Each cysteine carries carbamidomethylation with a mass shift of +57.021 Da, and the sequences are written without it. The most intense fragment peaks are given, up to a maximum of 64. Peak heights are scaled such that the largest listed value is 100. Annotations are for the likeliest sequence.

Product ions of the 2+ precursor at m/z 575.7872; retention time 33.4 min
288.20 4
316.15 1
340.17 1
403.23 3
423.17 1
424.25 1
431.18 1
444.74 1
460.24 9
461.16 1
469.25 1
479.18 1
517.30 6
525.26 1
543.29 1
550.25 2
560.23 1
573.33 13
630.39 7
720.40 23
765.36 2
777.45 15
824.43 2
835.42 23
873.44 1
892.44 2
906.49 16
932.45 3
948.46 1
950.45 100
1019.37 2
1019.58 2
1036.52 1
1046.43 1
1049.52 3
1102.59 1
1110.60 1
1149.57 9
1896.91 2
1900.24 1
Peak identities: y(2) +LR 288.20 | y(3) +D 403.23 | y(4) +G 460.24 | y(5) +L 573.33 | y(6) +F 720.40 | y(7) +D 835.42 | y(8) +D 950.45 | y(9) +V 1049.52 | y(9)++ 525.26 | b(3) +TVD 316.15 | b(4) +D 431.18 | y(8)-H2O 932.45 | b(5)-H2O 560.23
Sequence: TVDDFLGDLR
Match probability: 0.99
PTMs: none
Formula: C50H79N13O18
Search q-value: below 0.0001
Source protein: Peptidase M3A/M3B catalytic domain-containing protein (PDIGIT_LOCUS10210, A0A9W4XX57)
Residues: 286-295
Order not fixed by the main ion series: L9-R10

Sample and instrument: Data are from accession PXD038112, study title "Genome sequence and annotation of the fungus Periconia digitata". The biological material was derived from Periconia digitata. The sample: strain: Y3 (CNCM I-4278); material: mycelium. Cleavage enzyme: trypsin. Measurements were performed with timsTOF Pro as the instrument.